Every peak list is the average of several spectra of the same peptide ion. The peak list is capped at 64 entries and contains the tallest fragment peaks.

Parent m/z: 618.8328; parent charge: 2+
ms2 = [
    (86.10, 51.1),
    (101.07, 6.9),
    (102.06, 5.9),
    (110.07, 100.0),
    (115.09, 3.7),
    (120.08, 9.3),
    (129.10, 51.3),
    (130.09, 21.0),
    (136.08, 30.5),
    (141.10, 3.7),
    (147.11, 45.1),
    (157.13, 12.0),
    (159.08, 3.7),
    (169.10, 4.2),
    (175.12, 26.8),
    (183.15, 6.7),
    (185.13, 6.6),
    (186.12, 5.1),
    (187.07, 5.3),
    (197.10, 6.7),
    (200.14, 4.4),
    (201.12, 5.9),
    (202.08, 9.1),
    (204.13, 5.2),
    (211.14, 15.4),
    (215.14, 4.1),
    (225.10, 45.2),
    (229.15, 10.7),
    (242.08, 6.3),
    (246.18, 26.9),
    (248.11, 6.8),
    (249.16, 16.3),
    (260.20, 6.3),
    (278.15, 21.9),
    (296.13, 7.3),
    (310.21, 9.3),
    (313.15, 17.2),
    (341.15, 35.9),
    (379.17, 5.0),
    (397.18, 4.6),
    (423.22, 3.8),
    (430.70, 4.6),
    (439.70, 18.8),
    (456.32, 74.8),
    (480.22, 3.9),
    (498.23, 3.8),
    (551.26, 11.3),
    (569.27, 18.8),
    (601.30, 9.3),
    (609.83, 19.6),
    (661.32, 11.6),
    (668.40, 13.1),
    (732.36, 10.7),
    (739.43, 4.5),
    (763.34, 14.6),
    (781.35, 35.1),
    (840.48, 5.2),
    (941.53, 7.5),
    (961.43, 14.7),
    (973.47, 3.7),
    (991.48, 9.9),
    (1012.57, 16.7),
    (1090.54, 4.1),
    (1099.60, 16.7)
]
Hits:
1. HSATTAPDPLVK (near certain)
Theoretical neutral mass: 1235.6510 Da; Bonds covered: 10 of 11
Ion assignments: 147.11: y1 | 246.18: y2 | 456.32: y4 | 668.40: y6 | 739.43: y7 | 840.48: y8 | 941.53: y9 | 1012.57: y10 | 1099.60: y11 | 225.10: b2 | 296.13: b3 | 397.18: b4 | 498.23: b5 | 569.27: b6 | 781.35: b8 | 439.70: b9++ | 991.48: b10 | 129.10: y1-H2O | 130.09: y1-NH3 | 229.15: y2-NH3 | 379.17: b4-H2O | 480.22: b5-H2O | 551.26: b6-H2O | 763.34: b8-H2O | 430.70: b9-H2O++ | 973.47: b10-H2O | 197.10: a2 | 609.83: prec-H2O++ | 141.10: int AP-CO | 159.08: int SA | 169.10: int AP | 183.15: int PL-CO | 211.14: int PL | 310.21: int PLV | 423.22: int PDPL | 86.10: imm(L/I) | 110.07: imm(H)

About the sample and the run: In terms of species, the sample is from Escherichia coli. Tandem mass spectra were obtained by HCD.